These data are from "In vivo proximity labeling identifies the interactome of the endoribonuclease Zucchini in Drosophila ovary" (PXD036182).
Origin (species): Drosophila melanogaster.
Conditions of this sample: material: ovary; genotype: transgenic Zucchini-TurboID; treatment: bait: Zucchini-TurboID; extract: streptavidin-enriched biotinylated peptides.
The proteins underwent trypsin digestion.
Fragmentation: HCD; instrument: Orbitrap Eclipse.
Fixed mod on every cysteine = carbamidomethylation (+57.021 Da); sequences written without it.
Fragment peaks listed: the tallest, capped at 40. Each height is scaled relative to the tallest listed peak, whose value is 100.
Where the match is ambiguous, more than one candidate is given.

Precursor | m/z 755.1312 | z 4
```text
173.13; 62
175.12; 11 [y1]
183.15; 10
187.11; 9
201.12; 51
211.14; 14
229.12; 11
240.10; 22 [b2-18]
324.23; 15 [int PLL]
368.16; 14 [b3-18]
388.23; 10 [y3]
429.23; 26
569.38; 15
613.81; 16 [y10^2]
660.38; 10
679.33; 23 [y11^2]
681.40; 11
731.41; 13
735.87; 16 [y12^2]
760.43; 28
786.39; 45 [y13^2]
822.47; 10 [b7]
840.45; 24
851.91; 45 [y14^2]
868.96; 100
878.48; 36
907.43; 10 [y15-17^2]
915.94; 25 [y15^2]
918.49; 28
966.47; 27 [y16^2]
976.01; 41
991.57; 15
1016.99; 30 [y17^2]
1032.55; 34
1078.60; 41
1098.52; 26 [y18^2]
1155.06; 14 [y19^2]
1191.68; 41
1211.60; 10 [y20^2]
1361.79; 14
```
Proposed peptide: EQQPLLLYTTQMTIMGMHLREDNVR
Confidence in the match: 0.99
Calculated mass: 3016.4933 Da | Order not fixed by the main ion series: E1-L5, G16-D22, N23-V24
Another precursor seems to contribute: TVLDVGCGTGILSIFASKAGAAR (3+), giving b2 201.12, b4 429.23, y7 660.38, y8 731.41, y9 878.48, y10 991.57, y11 1078.60, y12 1191.68, y14 1361.79